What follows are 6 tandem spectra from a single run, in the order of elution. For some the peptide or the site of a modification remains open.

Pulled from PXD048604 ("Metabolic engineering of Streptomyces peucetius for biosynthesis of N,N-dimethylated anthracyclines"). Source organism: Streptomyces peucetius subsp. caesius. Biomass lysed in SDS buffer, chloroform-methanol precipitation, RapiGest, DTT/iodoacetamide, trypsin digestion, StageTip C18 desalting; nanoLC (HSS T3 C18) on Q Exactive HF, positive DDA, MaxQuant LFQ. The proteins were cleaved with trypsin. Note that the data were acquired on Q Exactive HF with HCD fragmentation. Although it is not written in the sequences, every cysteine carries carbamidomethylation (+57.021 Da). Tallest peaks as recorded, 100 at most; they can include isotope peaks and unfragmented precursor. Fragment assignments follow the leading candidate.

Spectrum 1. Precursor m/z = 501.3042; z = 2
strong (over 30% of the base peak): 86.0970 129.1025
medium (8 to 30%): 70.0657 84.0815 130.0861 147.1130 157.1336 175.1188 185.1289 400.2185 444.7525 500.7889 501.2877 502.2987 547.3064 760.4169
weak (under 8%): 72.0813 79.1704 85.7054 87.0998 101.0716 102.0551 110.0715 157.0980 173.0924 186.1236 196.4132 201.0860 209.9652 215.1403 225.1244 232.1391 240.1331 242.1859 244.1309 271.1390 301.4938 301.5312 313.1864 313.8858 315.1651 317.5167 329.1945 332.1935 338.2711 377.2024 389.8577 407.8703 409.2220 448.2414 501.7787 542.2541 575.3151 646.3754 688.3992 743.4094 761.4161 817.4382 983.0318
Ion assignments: y1 +K (147.1130); y3 +TE (377.2024); y4 +A (448.2414); y5 +V (547.3064); y6 +V (646.3754); y7 +N (760.4169); b2 +IK (242.1859); y1-H2O (129.1025); y1-NH3 (130.0861); internal-NVV (313.1864); immonium V (72.0813); immonium K-NH3 (84.0815); immonium L/I (86.0970); immonium E (102.0551); immonium L/I isotope (87.0998); y7 isotope (761.4161)
ID: IKNVVATEK - very high, 99%
Mods: none
Formula: C44H80N12O14
Precursor error: +2.1 ppm
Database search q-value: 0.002
Neutral mass: 1000.594 Da

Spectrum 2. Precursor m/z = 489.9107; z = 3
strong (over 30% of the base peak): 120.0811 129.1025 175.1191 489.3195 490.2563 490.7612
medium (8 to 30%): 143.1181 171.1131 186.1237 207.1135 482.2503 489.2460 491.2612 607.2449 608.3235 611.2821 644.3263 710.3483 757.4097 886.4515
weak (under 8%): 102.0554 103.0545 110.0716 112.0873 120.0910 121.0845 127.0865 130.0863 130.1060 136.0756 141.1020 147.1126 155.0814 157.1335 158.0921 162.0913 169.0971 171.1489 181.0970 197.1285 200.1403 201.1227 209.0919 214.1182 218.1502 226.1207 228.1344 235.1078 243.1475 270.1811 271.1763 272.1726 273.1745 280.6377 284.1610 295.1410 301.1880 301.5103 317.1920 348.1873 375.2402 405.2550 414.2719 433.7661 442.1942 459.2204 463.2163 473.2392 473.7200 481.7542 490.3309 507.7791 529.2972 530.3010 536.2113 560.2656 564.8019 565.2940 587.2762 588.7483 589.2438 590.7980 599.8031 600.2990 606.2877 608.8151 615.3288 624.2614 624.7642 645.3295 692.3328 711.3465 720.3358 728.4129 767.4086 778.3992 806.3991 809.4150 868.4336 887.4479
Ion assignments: -
ID: unassigned
Neutral mass: 1466.710 Da

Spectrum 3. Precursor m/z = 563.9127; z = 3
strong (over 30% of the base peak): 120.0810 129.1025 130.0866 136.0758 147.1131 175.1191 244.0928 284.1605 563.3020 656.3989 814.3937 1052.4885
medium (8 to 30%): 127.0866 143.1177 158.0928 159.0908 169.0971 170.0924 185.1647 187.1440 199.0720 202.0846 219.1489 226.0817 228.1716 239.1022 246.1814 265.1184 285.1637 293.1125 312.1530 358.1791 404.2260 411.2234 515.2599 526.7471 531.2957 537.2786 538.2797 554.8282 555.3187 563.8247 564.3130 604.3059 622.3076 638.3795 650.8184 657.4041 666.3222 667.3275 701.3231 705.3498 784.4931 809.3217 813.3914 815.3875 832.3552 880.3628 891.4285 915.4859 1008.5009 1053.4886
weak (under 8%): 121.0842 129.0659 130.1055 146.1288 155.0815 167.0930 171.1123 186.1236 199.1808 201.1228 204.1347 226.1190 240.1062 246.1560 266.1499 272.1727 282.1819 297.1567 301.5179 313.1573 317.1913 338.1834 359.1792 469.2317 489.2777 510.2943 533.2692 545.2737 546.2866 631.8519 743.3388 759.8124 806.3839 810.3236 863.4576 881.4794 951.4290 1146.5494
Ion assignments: -
ID: unknown
Neutral mass: 1688.716 Da

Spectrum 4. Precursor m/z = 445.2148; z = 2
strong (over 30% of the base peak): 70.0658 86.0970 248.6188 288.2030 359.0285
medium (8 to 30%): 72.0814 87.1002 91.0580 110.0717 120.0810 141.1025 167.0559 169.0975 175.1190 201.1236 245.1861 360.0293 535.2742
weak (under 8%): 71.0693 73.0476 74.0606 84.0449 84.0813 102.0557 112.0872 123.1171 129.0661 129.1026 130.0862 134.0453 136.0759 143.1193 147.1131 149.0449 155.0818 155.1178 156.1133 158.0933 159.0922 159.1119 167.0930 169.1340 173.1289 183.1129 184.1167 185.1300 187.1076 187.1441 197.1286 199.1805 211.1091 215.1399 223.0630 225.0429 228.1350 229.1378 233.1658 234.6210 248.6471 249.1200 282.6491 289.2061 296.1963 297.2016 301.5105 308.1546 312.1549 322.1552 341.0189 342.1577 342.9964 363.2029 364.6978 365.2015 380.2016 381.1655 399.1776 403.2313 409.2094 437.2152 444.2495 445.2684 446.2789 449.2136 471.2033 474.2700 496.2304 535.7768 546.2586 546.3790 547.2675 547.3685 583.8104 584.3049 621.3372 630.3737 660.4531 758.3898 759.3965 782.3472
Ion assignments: -
ID: none found
Neutral mass: 888.415 Da

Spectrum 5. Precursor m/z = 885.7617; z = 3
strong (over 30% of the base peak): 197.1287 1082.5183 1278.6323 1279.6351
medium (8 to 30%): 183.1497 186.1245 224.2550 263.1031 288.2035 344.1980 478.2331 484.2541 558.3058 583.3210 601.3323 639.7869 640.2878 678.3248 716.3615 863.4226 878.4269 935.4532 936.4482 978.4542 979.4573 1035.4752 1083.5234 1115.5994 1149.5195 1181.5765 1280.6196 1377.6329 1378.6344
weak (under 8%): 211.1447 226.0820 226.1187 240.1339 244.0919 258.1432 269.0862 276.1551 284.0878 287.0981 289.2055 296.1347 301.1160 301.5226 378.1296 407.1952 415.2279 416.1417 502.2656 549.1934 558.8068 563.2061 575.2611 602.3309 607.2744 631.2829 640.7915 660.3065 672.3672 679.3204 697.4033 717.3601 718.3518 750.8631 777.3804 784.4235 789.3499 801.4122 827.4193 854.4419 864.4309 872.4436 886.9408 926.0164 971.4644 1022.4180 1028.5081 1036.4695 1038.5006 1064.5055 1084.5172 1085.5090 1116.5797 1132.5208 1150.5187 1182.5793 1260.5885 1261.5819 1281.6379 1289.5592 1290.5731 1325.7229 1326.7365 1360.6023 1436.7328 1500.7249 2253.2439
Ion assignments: -
ID: not identified
Neutral mass: 2654.263 Da

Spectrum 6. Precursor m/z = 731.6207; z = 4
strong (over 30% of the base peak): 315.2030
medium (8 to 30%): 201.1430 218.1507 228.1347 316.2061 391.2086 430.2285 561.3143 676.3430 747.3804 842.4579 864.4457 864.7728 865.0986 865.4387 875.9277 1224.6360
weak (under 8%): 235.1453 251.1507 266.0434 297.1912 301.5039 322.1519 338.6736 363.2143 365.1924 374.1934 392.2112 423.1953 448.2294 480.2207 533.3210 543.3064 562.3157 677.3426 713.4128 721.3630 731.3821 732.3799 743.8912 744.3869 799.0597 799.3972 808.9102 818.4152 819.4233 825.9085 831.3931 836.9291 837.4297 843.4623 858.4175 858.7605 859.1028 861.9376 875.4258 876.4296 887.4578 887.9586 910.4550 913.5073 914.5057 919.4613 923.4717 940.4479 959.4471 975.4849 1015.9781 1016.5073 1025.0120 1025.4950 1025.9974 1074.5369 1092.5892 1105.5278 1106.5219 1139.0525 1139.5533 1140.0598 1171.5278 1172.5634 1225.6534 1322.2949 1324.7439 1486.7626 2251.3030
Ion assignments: -
ID: no peptide assigned
Neutral mass: 2922.454 Da